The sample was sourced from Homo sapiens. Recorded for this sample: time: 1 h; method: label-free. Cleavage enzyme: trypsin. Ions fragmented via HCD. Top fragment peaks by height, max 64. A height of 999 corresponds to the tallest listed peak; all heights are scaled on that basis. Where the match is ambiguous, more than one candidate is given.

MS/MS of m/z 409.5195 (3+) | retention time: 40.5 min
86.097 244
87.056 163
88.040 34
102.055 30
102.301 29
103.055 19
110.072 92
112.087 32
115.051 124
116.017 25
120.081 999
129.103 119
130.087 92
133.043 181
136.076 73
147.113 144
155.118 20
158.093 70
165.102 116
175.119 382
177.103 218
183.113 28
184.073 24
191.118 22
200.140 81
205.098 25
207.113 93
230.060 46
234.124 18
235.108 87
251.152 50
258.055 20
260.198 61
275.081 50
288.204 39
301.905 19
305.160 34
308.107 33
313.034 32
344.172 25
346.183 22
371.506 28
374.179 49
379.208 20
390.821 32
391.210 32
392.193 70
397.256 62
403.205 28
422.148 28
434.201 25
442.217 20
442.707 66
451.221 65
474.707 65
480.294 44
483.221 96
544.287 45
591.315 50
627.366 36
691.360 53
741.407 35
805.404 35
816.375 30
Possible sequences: {"GGFC(+57.02)NFM(+15.99)HLK": "secure, 99%"}
Modified residues: carbamidomethylation on C4 and oxidation on M7
Theoretical neutral mass: 1225.5372 Da
Intensity explained: 65%
Bonds covered: 8 of 9
Neutral mass: 1225.537 Da
Residues the ladder does not order: none
Matched peaks:
86.097 244 immonium L/I
87.056 163 a2
88.040 34 ?
102.055 30 ?
102.301 29 ?
103.055 19 ?
110.072 92 immonium H
112.087 32 ?
115.051 124 b2
116.017 25 ?
120.081 999 immonium F
129.103 119 y1-18
130.087 92 y1-17
133.043 181 immonium C(cam)
136.076 73 ?
147.113 144 y1
155.118 20 ?
158.093 70 ?
165.102 116 ?
175.119 382 ?
177.103 218 internal GF-28
183.113 28 ?
184.073 24 ?
191.118 22 ?
200.140 81 ?
205.098 25 internal GF
207.113 93 ?
230.060 46 ?
234.124 18 a3
235.108 87 ?
251.152 50 internal HL
258.055 20 ?
260.198 61 y2
275.081 50 internal C(+57.02)N
288.204 39 ?
301.905 19 ?
305.160 34 ?
308.107 33 internal FC(+57.02)
313.034 32 ?
344.172 25 ?
346.183 22 y5(2+)
371.506 28 y8(3+)
374.179 49 ?
379.208 20 ?
390.821 32 ?
391.210 32 ?
392.193 70 ?
397.256 62 y3
403.205 28 y6(2+)
422.148 28 b4
434.201 25 ?
442.217 20 ?
442.707 66 ?
451.221 65 y7-64(2+)
474.707 65 y7-17(2+)
480.294 44 y4-64
483.221 96 y7(2+)
544.287 45 y4
591.315 50 ?
627.366 36 y5-64
691.360 53 y5
741.407 35 y6-64
805.404 35 y6
816.375 30 ?